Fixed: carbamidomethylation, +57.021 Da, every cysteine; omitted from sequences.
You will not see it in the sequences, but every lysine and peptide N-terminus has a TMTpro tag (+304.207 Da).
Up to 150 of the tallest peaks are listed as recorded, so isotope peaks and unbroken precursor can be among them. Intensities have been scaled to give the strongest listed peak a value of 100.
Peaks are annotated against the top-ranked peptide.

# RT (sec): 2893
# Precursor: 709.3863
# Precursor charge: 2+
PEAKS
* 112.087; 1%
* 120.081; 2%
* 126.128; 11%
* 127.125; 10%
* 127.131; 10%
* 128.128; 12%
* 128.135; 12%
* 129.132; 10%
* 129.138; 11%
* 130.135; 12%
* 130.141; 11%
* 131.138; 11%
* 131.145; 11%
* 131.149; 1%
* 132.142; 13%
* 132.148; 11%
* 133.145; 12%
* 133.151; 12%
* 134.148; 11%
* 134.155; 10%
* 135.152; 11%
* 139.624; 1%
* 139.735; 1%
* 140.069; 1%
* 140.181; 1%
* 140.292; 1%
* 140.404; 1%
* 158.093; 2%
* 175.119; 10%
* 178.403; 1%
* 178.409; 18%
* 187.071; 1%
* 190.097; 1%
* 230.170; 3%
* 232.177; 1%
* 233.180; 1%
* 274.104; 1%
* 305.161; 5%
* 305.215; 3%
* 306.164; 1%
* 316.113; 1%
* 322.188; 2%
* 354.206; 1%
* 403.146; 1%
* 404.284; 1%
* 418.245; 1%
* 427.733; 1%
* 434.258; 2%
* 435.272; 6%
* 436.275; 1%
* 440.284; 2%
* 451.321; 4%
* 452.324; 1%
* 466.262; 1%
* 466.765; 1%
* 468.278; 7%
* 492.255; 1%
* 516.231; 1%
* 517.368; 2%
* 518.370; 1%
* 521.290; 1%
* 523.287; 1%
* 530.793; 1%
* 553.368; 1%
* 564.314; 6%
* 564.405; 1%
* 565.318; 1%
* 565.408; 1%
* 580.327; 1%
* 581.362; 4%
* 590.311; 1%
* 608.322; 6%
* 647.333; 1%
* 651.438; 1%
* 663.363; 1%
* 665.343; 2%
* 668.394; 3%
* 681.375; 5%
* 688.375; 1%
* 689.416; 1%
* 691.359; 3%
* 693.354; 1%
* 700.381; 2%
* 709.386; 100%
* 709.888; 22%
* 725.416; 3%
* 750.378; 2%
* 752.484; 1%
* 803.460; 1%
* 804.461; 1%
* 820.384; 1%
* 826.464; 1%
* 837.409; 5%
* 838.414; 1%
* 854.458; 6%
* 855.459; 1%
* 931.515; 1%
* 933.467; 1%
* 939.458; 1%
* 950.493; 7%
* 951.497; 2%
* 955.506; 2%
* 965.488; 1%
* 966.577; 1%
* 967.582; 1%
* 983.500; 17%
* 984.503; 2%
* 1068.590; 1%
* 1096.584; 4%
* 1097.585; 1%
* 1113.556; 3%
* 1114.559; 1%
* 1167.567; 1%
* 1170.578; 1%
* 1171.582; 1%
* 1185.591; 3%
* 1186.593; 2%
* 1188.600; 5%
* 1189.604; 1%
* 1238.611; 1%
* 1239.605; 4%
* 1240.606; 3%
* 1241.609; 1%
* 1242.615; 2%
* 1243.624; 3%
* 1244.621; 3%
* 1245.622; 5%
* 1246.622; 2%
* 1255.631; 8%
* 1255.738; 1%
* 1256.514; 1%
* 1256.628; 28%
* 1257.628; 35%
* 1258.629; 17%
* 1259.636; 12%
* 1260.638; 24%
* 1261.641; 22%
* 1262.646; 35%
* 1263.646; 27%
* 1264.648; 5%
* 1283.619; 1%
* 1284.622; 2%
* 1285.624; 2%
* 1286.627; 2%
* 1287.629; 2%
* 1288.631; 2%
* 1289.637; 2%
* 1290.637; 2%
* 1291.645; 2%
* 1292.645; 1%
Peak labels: 175.119 = y1 +R | 322.188 = y2 +F | 435.272 = y3 +I | 564.314 = y4 +E | 693.354 = y5 +E | 750.378 = y6 +G | 837.409 = y7 +S | 950.493 = y8 +L | 468.278 = b1 +Y | 581.362 = b2 +L | 668.394 = b3 +S | 725.416 = b4 +G | 854.458 = b5 +E | 983.500 = b6 +E | 1096.584 = b7 +I | 158.093 = y1-NH3 | 305.161 = y2-NH3 | 418.245 = y3-NH3 | 820.384 = y7-NH3 | 933.467 = y8-NH3 | 965.488 = b6-H2O | 440.284 = a1 | 553.368 = a2 | 826.464 = a5 | 955.506 = a6 | 1068.590 = a7 | 700.381 = precursor-H2O^2 | 709.386 = precursor^2 | 274.104 = internal-SGE | 316.113 = internal-GEE | 403.146 = internal-SGEE | 112.087 = imm. R-NH3 | 120.081 = imm. F | 305.215 = whole tag | 126.128 = tag reporter | 127.125 = tag reporter | 127.131 = tag reporter | 128.128 = tag reporter | 128.135 = tag reporter | 129.132 = tag reporter | 129.138 = tag reporter | 130.135 = tag reporter | 130.141 = tag reporter | 131.138 = tag reporter | 131.145 = tag reporter | 131.149 = tag reporter | 132.142 = tag reporter | 132.148 = tag reporter | 133.145 = tag reporter | 133.151 = tag reporter | 134.148 = tag reporter | 134.155 = tag reporter | 135.152 = tag reporter | 306.164 = y2-NH3 13C | 436.275 = y3 13C | 565.318 = y4 13C | 709.888 = precursor^2 13C | 838.414 = y7 13C | 855.459 = b5 13C | 951.497 = y8 13C | 984.503 = b6 13C | 1097.585 = b7 13C
Call: YLSGEEIFR [high]
Chemical formula: C59[13C]7H101N13[15N]2O19
Calculated mass: 1416.7574 Da
Error: +0.5 ppm
Bonds covered: 8 of 8
Protein match: Mannosyl-oligosaccharide 1,2-alpha-mannosidase IA (MAN1A1, P33908)
Residues: 294-302
Species: Homo sapiens
Precursor neutral mass: 1416.758 Da
Order not fixed by the main ion series: none

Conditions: The sample originates from Homo sapiens. The sample: strain: HCT116; material: cell lysate; extract: soluble fraction after 48-58 °C heat gradient; multiplexed treatments: water control, O-acetyl-ADP-ribose, ADP-ribose, nicotinamide, NAD, AMP (1 mM each). Digestion of the proteins employed trypsin. Which instrument and fragmentation? Orbitrap Fusion Lumos and HCD.